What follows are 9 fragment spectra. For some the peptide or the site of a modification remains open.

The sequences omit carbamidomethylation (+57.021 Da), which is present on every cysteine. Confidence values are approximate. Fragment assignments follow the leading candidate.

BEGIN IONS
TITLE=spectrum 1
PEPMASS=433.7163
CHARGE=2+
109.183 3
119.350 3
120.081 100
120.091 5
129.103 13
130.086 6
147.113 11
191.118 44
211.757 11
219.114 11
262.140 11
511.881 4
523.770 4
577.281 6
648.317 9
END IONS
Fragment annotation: 147.113 y1 +K, 262.140 y2 +D, 577.281 y5 +TVD, 648.317 y6 +A, 219.114 b2 +AF, 129.103 y1-H2O, 130.086 y1-NH3, 191.118 a2, 120.081 imm. F
Assignment: AFATVDDK, secure, 99%
Calculated mass: 865.4181 Da
Intensity explained: 87%
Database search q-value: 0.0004
Order not shown by the fragments: A1-F2, T4-D6

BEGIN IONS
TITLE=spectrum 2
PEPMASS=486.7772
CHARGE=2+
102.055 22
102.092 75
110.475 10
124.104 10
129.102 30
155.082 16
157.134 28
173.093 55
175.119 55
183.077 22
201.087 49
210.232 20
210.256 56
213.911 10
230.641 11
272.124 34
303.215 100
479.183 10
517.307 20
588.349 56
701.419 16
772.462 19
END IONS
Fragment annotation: 175.119 y1 +R, 303.215 y2 +K, 517.307 y4 +VD, 588.349 y5 +A, 701.419 y6 +L, 772.462 y7 +A, 201.087 b2 +EA, 272.124 b3 +A, 183.077 b2-H2O, 102.055 a1, 173.093 a2
Assignment: EAALAVDKR, secure, 99%
Calculated mass: 971.5400 Da
Intensity explained: 62%
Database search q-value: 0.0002
Order not shown by the fragments: E1-A2, V6-D7

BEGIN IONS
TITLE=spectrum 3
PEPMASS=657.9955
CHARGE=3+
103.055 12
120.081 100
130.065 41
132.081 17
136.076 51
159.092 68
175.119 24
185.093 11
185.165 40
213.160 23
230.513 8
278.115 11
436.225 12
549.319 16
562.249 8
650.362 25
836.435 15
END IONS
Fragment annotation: 175.119 y1 +R, 436.225 y3 +NF, 549.319 y4 +L, 650.362 y5 +T, 836.435 y6 +W, 213.160 b2 +LV, 185.165 a2, 185.093 internal SP, 278.115 internal YN, 120.081 imm. F, 136.076 imm. Y, 159.092 imm. W
Assignment: LVYNNSPSFNWTLNFR, probable, 90%
Calculated mass: 1970.9639 Da
Intensity explained: 82%
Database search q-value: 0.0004
Order not shown by the fragments: L1-V2, Y3-N10, N14-F15

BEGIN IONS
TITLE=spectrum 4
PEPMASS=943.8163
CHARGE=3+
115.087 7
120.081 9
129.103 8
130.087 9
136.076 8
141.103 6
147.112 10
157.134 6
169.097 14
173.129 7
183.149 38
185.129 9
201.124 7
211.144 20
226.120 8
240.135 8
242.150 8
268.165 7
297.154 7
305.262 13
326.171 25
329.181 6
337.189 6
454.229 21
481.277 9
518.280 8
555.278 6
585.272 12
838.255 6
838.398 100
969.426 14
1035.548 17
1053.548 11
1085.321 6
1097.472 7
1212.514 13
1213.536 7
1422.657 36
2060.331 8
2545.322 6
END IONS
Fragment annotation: 147.112 y1 +K, 838.398 y8, 969.426 y9 +M, 1097.472 y10 +Q, 1212.514 y11 +D, 1422.657 y13 +PL, 185.129 b2 +LA, 242.150 b3 +G, 481.277 b6 +PAA, 1053.548 b12, 129.103 y1-H2O, 130.087 y1-NH3, 1035.548 b12-H2O, 157.134 a2, 141.103 internal PA-CO, 169.097 internal PA, 173.129 internal TV-CO, 183.149 internal LP-CO, 201.124 internal TV, 211.144 internal LP, 226.120 internal AGP, 240.135 internal PAA, 268.165 internal GLP, 297.154 internal AGPA, 326.171 internal PLD, 329.181 internal SLAG, 454.229 internal PLDQ, 585.272 internal PLDQM, 136.076 imm. Y
Assignment: LAGPAAEGTVVSLAGLPLDQMPGGSTYEK, probable, 90%
Calculated mass: 2828.4266 Da
Intensity explained: 85%
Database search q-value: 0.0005
Order not shown by the fragments: L1-A2, P4-A6, E7-S12, L13-L16, P17-L18, P22-E28

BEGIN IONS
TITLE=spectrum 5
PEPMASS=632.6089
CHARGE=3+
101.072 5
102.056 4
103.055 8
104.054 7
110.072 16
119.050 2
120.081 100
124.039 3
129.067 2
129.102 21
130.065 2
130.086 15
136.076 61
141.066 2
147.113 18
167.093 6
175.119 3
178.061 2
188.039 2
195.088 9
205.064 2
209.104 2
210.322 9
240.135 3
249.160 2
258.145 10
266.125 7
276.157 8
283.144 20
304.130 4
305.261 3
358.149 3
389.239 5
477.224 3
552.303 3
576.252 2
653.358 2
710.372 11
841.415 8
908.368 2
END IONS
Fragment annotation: 147.113 y1 +K, 276.157 y2 +E, 389.239 y3 +L, 552.303 y4 +Y, 653.358 y5 +T, 710.372 y6 +G, 841.415 y7 +M, 576.252 b5, 908.368 b8 +M(+15.99)QG, 129.102 y1-H2O, 130.086 y1-NH3, 258.145 y2-H2O, 283.144 a2, 167.093 internal GH-CO, 195.088 internal GH, 205.064 internal GM(+15.99), 209.104 internal HA, 266.125 internal GHA, 358.149 internal YGH, 101.072 imm. Q, 102.056 imm. E, 104.054 imm. M, 110.072 imm. H, 120.081 imm. F, 136.076 imm. Y
Assignment: FYGHAM(+15.99)QGM(+15.99)MGTYLEK, probable, 95%
Calculated mass: 1894.8052 Da
Intensity explained: 87%
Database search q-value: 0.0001
Order not shown by the fragments: F1-A5, M6-G8

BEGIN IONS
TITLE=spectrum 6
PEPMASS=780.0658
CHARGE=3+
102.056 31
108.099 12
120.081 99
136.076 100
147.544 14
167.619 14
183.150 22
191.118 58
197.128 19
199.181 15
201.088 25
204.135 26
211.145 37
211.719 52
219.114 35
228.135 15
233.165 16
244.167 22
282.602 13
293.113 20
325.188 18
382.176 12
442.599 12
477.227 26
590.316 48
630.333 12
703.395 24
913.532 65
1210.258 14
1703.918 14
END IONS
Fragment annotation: 204.135 y2 +GK, 477.227 y5 +TGD, 590.316 y6 +L, 703.395 y7 +I, 913.532 y9 +PL, 219.114 b2 +AF, 382.176 b3 +Y, 191.118 a2, 183.150 internal PL-CO, 201.088 internal AE, 211.145 internal PL, 228.135 internal IN, 293.113 internal YE, 325.188 internal INP, 102.056 imm. E, 120.081 imm. F, 136.076 imm. Y
Assignment: AFYETDASLAEINPLILTGDGK, probable, 90%
Calculated mass: 2337.1740 Da
Intensity explained: 74%
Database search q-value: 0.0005
Order not shown by the fragments: A1-F2, E4-N13, P14-L15, T18-D20, G21-K22

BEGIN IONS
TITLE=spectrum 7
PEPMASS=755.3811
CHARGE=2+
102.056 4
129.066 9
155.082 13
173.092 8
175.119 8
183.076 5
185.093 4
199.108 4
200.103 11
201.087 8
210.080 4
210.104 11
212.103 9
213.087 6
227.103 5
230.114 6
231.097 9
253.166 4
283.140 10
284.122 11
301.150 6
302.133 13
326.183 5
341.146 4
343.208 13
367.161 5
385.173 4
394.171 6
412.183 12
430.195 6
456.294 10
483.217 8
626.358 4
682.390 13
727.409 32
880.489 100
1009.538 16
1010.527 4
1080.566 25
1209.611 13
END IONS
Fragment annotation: 175.119 y1 +R, 343.208 y3 +PA, 456.294 y4 +L, 682.390 y6 +PE, 880.489 y8 +PT, 1009.538 y9 +E, 1080.566 y10 +A, 1209.611 y11 +E, 129.066 b2 +AG, 200.103 b3 +A, 301.150 b4 +T, 430.195 b5 +E, 326.183 y3-NH3, 283.140 b4-H2O, 412.183 b5-H2O, 483.217 b6-H2O, 155.082 internal AT-H2O, 173.092 internal AT, 183.076 internal EA-H2O, 199.108 internal PT, 201.087 internal EA, 212.103 internal GAT-H2O, 213.087 internal TE-H2O, 227.103 internal EP, 230.114 internal GAT, 231.097 internal TE, 284.122 internal ATE-H2O, 302.133 internal ATE, 102.056 imm. E
Assignment: AGATEAEPTPELPAR, secure, 99%
Calculated mass: 1508.7471 Da
Intensity explained: 82%
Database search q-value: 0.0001
Order not shown by the fragments: A1-G2, P8-T9, P10-E11, P13-A14

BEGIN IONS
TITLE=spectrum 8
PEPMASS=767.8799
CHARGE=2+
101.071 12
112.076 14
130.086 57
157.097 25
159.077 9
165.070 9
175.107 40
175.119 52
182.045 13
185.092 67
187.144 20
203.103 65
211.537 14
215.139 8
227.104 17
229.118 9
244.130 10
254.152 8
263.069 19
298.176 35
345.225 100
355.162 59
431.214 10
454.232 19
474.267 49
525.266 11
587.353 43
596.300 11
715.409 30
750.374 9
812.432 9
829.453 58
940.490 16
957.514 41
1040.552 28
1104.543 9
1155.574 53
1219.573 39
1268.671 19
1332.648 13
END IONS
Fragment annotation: 175.119 y1 +R, 345.225 y3 +GL, 474.267 y4 +E, 587.353 y5 +L, 715.409 y6 +Q, 829.453 y7 +N, 957.514 y8 +Q, 1104.543 y9 +M(+15.99), 1219.573 y10 +D, 1332.648 y11 +L, 203.103 b2 +TT, 431.214 b4 +LD, 812.432 y7-NH3, 940.490 y8-NH3, 1040.552 y9-CH4SO, 1155.574 y10-CH4SO, 185.092 b2-H2O, 298.176 b3-H2O, 175.107 a2, 187.144 internal TL-CO, 215.139 internal TL, 229.118 internal LD, 263.069 internal DM(+15.99), 101.071 imm. Q
Assignment: TTLDM(+15.99)QNQLEGLR, uncertain, 50%; alternatively TTIDM(+15.99)QNQLEGLR, uncertain, 50%
Mass alone cannot separate the I and L versions.

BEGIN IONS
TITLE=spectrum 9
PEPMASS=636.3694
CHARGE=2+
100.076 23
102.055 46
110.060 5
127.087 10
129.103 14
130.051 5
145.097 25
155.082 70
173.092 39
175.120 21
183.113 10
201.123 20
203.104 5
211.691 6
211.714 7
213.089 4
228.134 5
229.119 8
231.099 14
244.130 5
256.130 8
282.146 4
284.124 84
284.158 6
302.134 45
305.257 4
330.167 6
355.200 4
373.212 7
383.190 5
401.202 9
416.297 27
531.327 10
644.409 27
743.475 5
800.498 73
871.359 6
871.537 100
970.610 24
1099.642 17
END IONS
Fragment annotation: 175.120 y1 +R, 416.297 y3 +KI, 531.327 y4 +D, 644.409 y5 +I, 743.475 y6 +V, 800.498 y7 +G, 871.537 y8 +A, 970.610 y9 +V, 1099.642 y10 +E, 173.092 b2 +AT, 302.134 b3 +E, 401.202 b4 +V, 155.082 b2-H2O, 284.124 b3-H2O, 383.190 b4-H2O, 145.097 a2, 201.123 internal EV-CO, 203.104 internal TE-CO, 213.089 internal TE-H2O, 228.134 internal VAG, 229.119 internal EV, 231.099 internal TE, 244.130 internal DK, 330.167 internal TEV, 102.055 imm. E
Assignment: ATEVAGVIDKIR, secure, 99%
Calculated mass: 1270.7245 Da
Intensity explained: 86%
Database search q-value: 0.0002
Order not shown by the fragments: A1-T2, K10-I11

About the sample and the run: The sample is from Cupriavidus necator H16. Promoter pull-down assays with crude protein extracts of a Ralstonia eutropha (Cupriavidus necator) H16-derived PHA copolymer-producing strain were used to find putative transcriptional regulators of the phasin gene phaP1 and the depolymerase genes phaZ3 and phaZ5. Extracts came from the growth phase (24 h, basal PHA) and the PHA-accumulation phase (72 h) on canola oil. Digestion of the proteins employed trypsin. Acquisition was done on Q Exactive HF. These are deconvoluted peaks, so an ion of higher charge, the precursor included, can appear at its 1+ m/z.